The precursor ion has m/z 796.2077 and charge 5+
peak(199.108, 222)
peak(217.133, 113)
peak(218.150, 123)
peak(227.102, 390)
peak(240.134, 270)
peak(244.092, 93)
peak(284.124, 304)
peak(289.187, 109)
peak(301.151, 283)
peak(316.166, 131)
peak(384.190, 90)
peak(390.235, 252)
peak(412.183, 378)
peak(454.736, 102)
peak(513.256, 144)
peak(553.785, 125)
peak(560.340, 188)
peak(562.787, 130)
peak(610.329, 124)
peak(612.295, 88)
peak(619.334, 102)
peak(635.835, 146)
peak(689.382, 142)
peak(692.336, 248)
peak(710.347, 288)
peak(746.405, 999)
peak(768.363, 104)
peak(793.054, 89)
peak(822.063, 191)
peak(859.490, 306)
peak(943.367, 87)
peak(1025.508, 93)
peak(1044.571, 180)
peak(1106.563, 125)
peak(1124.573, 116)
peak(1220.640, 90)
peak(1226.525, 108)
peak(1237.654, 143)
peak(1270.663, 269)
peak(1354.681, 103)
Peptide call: EKVESHPFAVLIGEFDHYGHTSLLPEGQIGEGITAAK (high)
Modifications: none | Chemical formula: C180H274N46O56 | Monoisotopic mass: 3976.0007 Da | Cleavages seen: 13 of 36 | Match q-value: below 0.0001 | Neutral mass: 3976.002 Da
Fragment matches: y8 at 746.405 | internal PE at 227.102 | internal PEGQ at 412.183 | y9 at 859.490 | internal PEG at 284.124 | b6 at 710.347 | b2-H2O at 240.134 | y13 at 1270.663 | y4 at 390.235 | b6-H2O at 692.336 | internal PE-CO at 199.108 | y6 at 560.340 | y11 at 1044.571 | y13 2+ at 635.835 | b9 2+ at 513.256 | b11 at 1237.654 | y7 at 689.382 | internal PFA at 316.166 | b10 2+ at 562.787 | b10-H2O 2+ at 553.785 | b10-H2O at 1106.563 | b11-H2O 2+ at 610.329 | y2 at 218.150 | b10 at 1124.573 | y3 at 289.187 | b11 2+ at 619.334 | internal GEG at 244.092 | b9 at 1025.508 | b11-NH3 at 1220.640

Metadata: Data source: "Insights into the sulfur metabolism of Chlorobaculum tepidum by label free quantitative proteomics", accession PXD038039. Origin (species): Chlorobaculum tepidum TLS. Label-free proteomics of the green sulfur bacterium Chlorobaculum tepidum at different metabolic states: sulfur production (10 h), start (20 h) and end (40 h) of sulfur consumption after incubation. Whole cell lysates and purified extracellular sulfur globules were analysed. Recorded for this sample: material: whole cell lysate; time: 40 hours post incubation. Digestion: trypsin. The fragments were produced by HCD.